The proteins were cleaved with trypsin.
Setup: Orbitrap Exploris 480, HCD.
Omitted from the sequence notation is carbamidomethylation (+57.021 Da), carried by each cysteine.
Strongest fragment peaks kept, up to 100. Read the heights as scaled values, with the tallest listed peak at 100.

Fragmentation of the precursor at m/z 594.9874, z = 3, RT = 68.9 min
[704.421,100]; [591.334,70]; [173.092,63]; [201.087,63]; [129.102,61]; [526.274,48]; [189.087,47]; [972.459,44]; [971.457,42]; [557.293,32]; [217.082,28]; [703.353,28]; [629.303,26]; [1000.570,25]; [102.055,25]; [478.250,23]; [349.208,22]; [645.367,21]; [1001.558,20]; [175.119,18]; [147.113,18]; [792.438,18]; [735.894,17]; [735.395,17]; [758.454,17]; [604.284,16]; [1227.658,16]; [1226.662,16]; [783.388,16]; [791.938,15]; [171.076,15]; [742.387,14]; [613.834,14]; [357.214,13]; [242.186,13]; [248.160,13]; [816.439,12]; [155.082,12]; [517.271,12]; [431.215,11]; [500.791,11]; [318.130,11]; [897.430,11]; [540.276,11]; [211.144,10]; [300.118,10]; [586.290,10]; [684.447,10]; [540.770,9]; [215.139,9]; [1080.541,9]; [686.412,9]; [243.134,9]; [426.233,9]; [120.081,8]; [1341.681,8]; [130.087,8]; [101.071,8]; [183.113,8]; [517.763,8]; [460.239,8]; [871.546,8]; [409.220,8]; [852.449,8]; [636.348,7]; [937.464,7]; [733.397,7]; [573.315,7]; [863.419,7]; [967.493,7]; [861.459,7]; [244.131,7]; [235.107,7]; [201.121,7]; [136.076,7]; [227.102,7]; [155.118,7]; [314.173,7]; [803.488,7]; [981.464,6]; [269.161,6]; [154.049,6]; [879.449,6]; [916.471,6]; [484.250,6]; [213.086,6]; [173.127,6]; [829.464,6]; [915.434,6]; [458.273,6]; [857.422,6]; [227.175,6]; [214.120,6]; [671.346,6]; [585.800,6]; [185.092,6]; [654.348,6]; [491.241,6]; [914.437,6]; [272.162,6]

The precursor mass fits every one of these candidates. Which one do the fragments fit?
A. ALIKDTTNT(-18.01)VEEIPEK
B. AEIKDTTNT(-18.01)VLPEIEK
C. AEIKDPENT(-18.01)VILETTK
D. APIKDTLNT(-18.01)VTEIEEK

C fits best. Matched b and y ions per candidate: 1 for A, 10 for B, 22 for C and 1 for D.

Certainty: 0.90
Assigned peaks: y6 = 704.421, y5 = 591.334, a2 = 173.092, b2 = 201.087, y1-H2O = 129.102, b5 = 557.293, y9 = 1000.570, imm. E = 102.055, y4 = 478.250, y3 = 349.208, y1 = 147.113, y14++ iso1 = 792.438, y13++ iso1 = 735.894, y13++ = 735.395, y11 iso1 = 1227.658, y11 = 1226.662, b7 = 783.388, y14++ = 791.938, y11++ = 613.834, internal-IKD = 357.214, y2 = 248.160, y9++ = 500.791, b8 = 897.430, b10++ = 540.276, y6-H2O = 686.412, y12 = 1341.681, y1-NH3 = 130.087, y4-H2O = 460.239, b3 = 314.173, y7 = 803.488, y12++ = 671.346, b6 = 654.348